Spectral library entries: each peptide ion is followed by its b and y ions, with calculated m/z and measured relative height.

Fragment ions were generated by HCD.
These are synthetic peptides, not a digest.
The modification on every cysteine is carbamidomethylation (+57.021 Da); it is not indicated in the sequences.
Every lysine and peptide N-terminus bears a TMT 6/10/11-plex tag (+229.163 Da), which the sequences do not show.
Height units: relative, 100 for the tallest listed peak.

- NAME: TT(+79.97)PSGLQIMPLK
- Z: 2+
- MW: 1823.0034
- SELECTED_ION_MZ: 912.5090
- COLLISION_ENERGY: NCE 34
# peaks
1) 331.2179[13] [b1]
2) 376.2757[60] [y1]
3) 489.3598[9] [y2]
4) 512.2319[36] [b2]
5) 586.4125[100] [y3]
6) 717.4531[45] [y4]
7) 830.5371[14] [y5]
8) 958.5957[9] [y6]
9) 994.4808[6] [b7]
10) 1128.7012[8] [y8]
11) 1238.6053[7] [b9]
12) 1312.7860[70] [y10]

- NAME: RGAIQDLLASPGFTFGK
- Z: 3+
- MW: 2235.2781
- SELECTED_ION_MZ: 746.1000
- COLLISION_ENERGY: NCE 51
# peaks
1) 222.1500[1] [b2++]
2) 257.6686[3] [b3++]
3) 314.2106[2] [b4++]
4) 376.2757[8] [y1]
5) 378.2399[13] [b5++]
6) 386.2713[4] [b1]
7) 433.2972[24] [y2]
8) 435.7534[100] [b6++]
9) 443.2928[2] [b2]
10) 492.2954[7] [b7++]
11) 514.3299[4] [b3]
12) 548.8375[1] [b8++]
13) 580.3656[10] [y3]
14) 627.4139[5] [b4]
15) 681.4133[5] [y4]
16) 755.4725[4] [b5]
17) 828.4817[2] [y5]
18) 870.4995[23] [b6]
19) 885.5032[2] [y6]
20) 983.5836[2] [b7]

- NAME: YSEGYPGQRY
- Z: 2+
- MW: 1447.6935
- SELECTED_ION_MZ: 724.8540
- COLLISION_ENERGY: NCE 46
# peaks
1) 182.0812[7] [y1]
2) 338.1823[7] [y2]
3) 393.2336[35] [b1]
4) 466.2408[1] [y3]
5) 480.2656[28] [b2]
6) 523.2623[3] [y4]
7) 609.3082[51] [b3]
8) 620.3151[25] [y5]
9) 666.3297[100] [b4]
10) 783.3784[6] [y6]
11) 829.3929[27] [b5]
12) 840.3999[17] [y7]
13) 926.4457[2] [b6]
14) 983.4672[5] [b7]
15) 1056.4745[11] [y9]

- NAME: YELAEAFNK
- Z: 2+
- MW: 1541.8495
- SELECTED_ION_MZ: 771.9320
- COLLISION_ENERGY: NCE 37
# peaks
1) 376.2757[36] [y1]
2) 393.2336[43] [b1]
3) 490.3187[37] [y2]
4) 522.2761[100] [b2]
5) 635.3602[48] [b3]
6) 637.3871[34] [y3]
7) 706.3973[45] [b4]
8) 708.4242[39] [y4]
9) 835.4399[61] [b5]
10) 837.4668[25] [y5]
11) 906.4770[40] [b6]
12) 908.5039[30] [y6]
13) 1021.5880[20] [y7]
14) 1053.5454[14] [b7]
15) 1150.6306[16] [y8]
16) 1167.5884[8] [b8]

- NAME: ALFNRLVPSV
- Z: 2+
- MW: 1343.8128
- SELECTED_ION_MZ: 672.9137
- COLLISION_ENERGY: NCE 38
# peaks
1) 118.0863[2] [y1]
2) 205.1183[21] [y2]
3) 301.2073[48] [b1]
4) 302.1711[100] [y3]
5) 401.2395[5] [y4]
6) 414.2914[48] [b2]
7) 416.2556[82] [b5++]
8) 466.2716[1] [y8++]
9) 472.7976[40] [b6++]
10) 522.3318[61] [b7++]
11) 561.3598[33] [b3]
12) 570.8582[12] [b8++]
13) 614.3742[19] [b9++]
14) 670.4246[5] [y6]
15) 675.4027[14] [b4]
16) 784.4676[6] [y7]
17) 831.5038[5] [b5]
18) 931.5359[14] [y8]
19) 944.5879[6] [b6]
20) 1043.6564[18] [b7]
21) 1044.6200[30] [y9]

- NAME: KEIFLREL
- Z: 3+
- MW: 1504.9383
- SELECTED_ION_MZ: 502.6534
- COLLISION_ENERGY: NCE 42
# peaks
1) 132.1019[16] [y1]
2) 294.2177[14] [b1++]
3) 358.7390[82] [b2++]
4) 415.2810[85] [b3++]
5) 417.2456[11] [y3]
6) 488.8152[100] [b4++]
7) 530.3297[11] [y4]
8) 545.3572[38] [b5++]
9) 587.4281[2] [b1]
10) 677.3981[27] [y5]
11) 716.4707[4] [b2]
12) 790.4822[16] [y6]
13) 829.5547[4] [b3]
14) 919.5247[10] [y7]
15) 976.6232[4] [b4]

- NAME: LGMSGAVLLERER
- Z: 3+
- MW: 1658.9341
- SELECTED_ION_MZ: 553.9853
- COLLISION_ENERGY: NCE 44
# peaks
1) 175.1190[88] [y1]
2) 230.6350[35] [y3++]
3) 295.1562[4] [y4++]
4) 304.1616[27] [y2]
5) 343.2543[25] [b1]
6) 351.6983[9] [y5++]
7) 400.2757[45] [b2]
8) 408.2403[15] [y6++]
9) 457.7745[8] [y7++]
10) 460.2627[12] [y3]
11) 493.2931[3] [y8++]
12) 521.8038[7] [y9++]
13) 531.3162[30] [b3]
14) 565.3198[10] [y10++]
15) 589.3052[9] [y4]
16) 618.3483[22] [b4]
17) 630.8401[6] [y11++]
18) 659.3508[38] [y12++]
19) 675.3697[100] [b5]
20) 678.8972[6] [b11++]
21) 702.3893[15] [y5]
22) 743.4185[6] [b12++]
23) 746.4068[100] [b6]
24) 815.4734[11] [y6]
25) 845.4752[28] [b7]
26) 914.5418[5] [y7]
27) 958.5593[7] [b8]
28) 1042.6003[3] [y9]
29) 1071.6433[2] [b9]
30) 1129.6324[3] [y10]
31) 1200.6859[2] [b10]
32) 1317.6943[1] [y12]

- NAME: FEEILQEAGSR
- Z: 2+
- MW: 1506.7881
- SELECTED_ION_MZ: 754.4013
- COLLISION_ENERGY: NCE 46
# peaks
1) 175.1190[36] [y1]
2) 262.1510[5] [y2]
3) 319.1725[8] [y3]
4) 377.2386[22] [b1]
5) 390.2096[37] [y4]
6) 506.2812[38] [b2]
7) 519.2521[8] [y5]
8) 566.2856[2] [y10++]
9) 635.3238[100] [b3]
10) 647.3107[6] [y6]
11) 748.4079[48] [b4]
12) 760.3948[8] [y7]
13) 861.4919[17] [b5]
14) 873.4789[8] [y8]
15) 989.5505[4] [b6]
16) 1002.5214[6] [y9]
17) 1118.5931[1] [b7]
18) 1131.5641[4] [y10]